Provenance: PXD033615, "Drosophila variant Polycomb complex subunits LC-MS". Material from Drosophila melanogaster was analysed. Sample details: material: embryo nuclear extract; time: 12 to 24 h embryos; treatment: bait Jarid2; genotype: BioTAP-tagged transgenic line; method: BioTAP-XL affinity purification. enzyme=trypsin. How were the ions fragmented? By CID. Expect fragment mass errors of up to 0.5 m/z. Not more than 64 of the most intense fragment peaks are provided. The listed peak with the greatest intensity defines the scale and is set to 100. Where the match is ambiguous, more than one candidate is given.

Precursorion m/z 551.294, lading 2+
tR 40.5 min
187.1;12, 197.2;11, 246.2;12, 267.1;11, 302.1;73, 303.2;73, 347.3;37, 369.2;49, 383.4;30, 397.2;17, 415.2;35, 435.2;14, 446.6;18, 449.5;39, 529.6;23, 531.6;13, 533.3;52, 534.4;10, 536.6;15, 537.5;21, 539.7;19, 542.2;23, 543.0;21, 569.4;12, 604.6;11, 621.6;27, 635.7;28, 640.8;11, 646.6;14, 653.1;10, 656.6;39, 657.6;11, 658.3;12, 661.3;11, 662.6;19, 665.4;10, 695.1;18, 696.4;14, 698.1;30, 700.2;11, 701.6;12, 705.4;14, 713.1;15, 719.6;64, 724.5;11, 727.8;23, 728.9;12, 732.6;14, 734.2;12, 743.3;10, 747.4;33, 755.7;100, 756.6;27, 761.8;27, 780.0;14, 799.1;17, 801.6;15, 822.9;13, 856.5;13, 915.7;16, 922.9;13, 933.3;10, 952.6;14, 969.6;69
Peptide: SVPVGDTVTIN (firm, 99%)
Elemental formula: C47H80N12O18
Explained intensity: 35%
Cleavages seen: 7 of 10
Observed mass: 1100.573 Da
Residues whose order the peaks leave open: S1-V2, P3-V4, D6-T7
What each peak is:
187.1	b(2)
246.2	y(2)
347.3	y(3)
383.4	b(4)
446.6	y(4)
537.5	b(6)-H2O
656.6	b(7)
657.6	b(7) isotope
662.6	y(6)
701.6	y(7)-H2O
719.6	y(7)
755.7	b(8)
756.6	b(8) isotope
801.6	y(8)-NH3
856.5	b(9)
915.7	y(9)
969.6	b(10)